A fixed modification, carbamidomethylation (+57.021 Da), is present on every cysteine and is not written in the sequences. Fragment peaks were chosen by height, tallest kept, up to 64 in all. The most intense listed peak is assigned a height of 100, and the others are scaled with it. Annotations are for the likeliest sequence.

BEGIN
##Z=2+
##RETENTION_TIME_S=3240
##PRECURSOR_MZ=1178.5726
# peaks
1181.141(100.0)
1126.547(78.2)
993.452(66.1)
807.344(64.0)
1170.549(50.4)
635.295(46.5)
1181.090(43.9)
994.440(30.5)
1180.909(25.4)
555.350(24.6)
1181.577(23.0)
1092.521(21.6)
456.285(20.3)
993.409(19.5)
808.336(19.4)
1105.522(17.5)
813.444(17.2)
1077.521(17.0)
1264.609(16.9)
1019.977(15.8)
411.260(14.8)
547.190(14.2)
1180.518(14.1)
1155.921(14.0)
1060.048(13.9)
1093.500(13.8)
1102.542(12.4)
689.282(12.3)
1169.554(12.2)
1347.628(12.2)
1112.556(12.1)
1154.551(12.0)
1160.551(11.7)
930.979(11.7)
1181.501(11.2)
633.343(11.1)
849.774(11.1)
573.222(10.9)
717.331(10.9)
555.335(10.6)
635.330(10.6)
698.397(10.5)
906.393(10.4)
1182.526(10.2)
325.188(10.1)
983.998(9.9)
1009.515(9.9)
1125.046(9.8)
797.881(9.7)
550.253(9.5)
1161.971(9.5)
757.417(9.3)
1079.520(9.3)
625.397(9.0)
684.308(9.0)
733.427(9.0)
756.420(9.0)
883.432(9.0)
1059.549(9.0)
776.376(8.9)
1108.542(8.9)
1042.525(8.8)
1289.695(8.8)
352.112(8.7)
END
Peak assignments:
ion	m/z
y6	635.295
y8	807.344
y9	906.393
y10	993.452
y11	1092.521
b5	456.285
b6	555.350
b8	756.420
b12	1264.609
precursor-H2O++	1169.554
Shortlist: {"ISALAVSNCGQYVSVGDSGGCVR": 0.90}
Modifications: only the fixed ones
Elemental formula: C96H158N30O35S2
Theoretical neutral mass: 2355.0947 Da
Explained intensity: 24%
Residues the ladder does not order: I1-A5, S7-N8, C9-Y12, G16-D17, S18-R23

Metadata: The sample was prepared from Adineta vaga. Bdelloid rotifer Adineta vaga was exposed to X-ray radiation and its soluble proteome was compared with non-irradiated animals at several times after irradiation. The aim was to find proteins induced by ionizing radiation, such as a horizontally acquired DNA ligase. Sample conditions: material: whole animal soluble protein extract. Proteins were digested with trypsin. Note that the instrument was timsTOF Pro.